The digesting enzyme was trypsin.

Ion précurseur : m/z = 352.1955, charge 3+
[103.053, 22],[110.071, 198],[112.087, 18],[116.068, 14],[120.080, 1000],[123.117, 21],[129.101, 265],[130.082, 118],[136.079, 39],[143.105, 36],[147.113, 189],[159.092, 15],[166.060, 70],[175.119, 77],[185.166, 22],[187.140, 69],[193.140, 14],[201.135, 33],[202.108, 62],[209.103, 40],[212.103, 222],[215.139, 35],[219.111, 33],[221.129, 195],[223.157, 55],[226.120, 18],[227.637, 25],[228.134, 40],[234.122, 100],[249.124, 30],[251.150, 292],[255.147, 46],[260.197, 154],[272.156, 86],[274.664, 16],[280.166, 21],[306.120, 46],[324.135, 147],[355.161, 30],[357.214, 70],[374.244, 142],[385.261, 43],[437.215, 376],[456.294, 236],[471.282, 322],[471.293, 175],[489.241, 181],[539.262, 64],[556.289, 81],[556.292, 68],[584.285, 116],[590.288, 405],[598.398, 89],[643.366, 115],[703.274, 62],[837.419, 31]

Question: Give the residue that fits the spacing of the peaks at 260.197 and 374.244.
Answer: The difference is 114.047, which corresponds to asparagine (N), residue mass 114.043.

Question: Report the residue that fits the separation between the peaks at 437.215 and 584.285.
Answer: Taking the difference yields 147.070, in agreement with phenylalanine (F), residue mass 147.068.

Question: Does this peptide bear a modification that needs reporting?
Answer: None.

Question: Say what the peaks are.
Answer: y1+ (147.11); y2+ (260.20); y3+ (374.24); y4+ (471.29); b2+ (251.15); b4+ (437.22); b4++ (219.11); b5+ (584.29); y1-H2O+ (129.10); y3-NH3+ (357.21); y4-NH3++ (227.64); a2+ (223.16); a5+ (556.29); int(HA) (209.10); int(PN) (212.10); int(NL) (228.13); imm H (110.07); imm F (120.08)

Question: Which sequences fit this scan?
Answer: LHADFPNLK (very high)

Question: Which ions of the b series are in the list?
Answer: b2, b4 and b5.

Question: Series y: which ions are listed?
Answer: y1, y2, y3 and y4.

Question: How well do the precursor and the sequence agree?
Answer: The calculated m/z comes out at 352.1942, for an error of +3.7 ppm.